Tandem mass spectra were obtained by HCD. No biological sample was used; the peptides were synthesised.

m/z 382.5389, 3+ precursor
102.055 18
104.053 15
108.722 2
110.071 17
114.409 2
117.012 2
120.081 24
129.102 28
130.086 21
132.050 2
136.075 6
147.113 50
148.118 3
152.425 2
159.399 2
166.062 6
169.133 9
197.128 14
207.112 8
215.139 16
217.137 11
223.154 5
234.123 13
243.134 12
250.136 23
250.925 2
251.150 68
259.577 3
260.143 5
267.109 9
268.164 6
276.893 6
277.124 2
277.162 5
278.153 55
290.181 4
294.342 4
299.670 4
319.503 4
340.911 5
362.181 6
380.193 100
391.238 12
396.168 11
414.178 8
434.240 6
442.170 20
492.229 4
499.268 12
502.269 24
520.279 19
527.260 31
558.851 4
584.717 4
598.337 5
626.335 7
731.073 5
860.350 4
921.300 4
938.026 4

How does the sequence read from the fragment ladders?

Precursor record: m/z 382.5389 | charge 3+ | neutral mass 1144.595 Da.

y ladder from the C-terminus, baseline water + proton = 19.018:
y1 147.113: +128.095 = K
y2 278.153: +131.040 = M
y3 391.238: +113.085 = L/I
y4 520.279: +129.041 = E
From the last y ion to the intact peptide (MH+): 625.32 = an open gap

The b series goes from the N-terminus, and its starting value is a proton (1.007):
b2 251.150: +250.143 = maybe H + L/I; order not shown
b3 380.193: +129.043 = E
b4 527.260: +147.067 = F
b5 626.335: +99.075 = V

Combined: [250.143 Da]EFVELMK. These steps give only the mass of each gap. L is written for L/I.

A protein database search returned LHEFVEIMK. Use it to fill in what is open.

250.143: LH, 250.143 by calculation
Calculated mass 1144.595 Da; observed 1144.595 Da.

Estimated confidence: very strong
Annotation: 147.113 [y1], 278.153 [y2], 391.238 [y3], 520.279 [y4], 251.150 [b2], 380.193 [b3], 527.260 [b4], 626.335 [b5], 129.102 [y1-H2O], 130.086 [y1-NH3], 260.143 [y2-H2O], 502.269 [y4-H2O], 362.181 [b3-H2O], 223.154 [a2], 499.268 [a4], 598.337 [a5], 215.139 [internal-EI-CO], 243.134 [internal-EI], 267.109 [internal-HE], 396.168 [internal-HEF-H2O], 414.178 [internal-HEF], 102.055 [immonium E], 104.053 [immonium M], 110.071 [immonium H], 120.081 [immonium F]